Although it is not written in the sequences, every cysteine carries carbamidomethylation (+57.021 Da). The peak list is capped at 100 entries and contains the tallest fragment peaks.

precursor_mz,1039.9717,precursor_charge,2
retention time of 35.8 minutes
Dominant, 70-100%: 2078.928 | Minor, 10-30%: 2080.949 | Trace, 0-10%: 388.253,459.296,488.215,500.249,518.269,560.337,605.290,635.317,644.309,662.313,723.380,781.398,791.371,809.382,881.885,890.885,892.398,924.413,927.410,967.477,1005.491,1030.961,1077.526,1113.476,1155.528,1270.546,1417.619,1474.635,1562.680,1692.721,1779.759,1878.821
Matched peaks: 388.25 y3; 459.30 y4; 500.25 b5-H2O; 518.27 b5; 560.34 y5; 605.29 b6; 644.31 b7-H2O; 662.31 b7; 791.37 b8-H2O; 809.38 b8; 881.89 y16-NH3++; 924.41 b9; 967.48 y8; 1030.96 precursor-H2O++; 1155.53 y10; 1270.55 y11; 1417.62 y12; 1474.64 y13; 1692.72 y15; 1779.76 y16; 1878.82 y17; 2078.93 precursor
Likeliest peptide: SIVSMSGFDGMDEYTALQK (0.99)
Elemental formula: C89H139N21O32S2
Precursor mass error: -2.3 ppm
Explained intensity: 80%
Bonds covered: 12 of 18
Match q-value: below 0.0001
Measured neutral mass: 2077.929 Da

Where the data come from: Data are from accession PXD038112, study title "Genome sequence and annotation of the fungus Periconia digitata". Origin (species): Periconia digitata. Sample details: strain: Y3 (CNCM I-4278); material: mycelium. The proteins were cleaved with trypsin. These spectra were measured on timsTOF Pro.